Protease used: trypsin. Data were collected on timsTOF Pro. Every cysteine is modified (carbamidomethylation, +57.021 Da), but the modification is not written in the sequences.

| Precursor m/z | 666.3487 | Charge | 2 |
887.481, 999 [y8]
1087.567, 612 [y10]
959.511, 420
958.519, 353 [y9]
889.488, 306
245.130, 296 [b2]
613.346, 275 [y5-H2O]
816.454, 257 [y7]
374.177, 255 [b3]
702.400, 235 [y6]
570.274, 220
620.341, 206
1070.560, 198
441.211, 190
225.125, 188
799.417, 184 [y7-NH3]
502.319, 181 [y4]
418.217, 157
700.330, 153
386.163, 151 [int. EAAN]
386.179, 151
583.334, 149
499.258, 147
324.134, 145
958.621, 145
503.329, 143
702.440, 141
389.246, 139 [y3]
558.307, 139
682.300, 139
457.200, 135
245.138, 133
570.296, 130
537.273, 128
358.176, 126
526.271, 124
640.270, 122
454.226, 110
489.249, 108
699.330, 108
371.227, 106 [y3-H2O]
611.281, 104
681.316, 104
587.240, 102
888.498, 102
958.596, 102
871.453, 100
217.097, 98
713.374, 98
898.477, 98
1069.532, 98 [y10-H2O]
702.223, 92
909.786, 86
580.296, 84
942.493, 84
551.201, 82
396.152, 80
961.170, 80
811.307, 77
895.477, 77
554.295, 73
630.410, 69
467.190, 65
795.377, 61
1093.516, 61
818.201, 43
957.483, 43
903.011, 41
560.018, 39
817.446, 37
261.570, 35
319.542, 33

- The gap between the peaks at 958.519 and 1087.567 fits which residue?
  The match is glutamate (E): gap 129.048, residue mass 129.043.

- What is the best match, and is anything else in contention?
  1. MLEAANAELELK (99%)

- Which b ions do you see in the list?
  b2 and b3.

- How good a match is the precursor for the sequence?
  m/z (calc) = 666.3474; error = +1.9 ppm.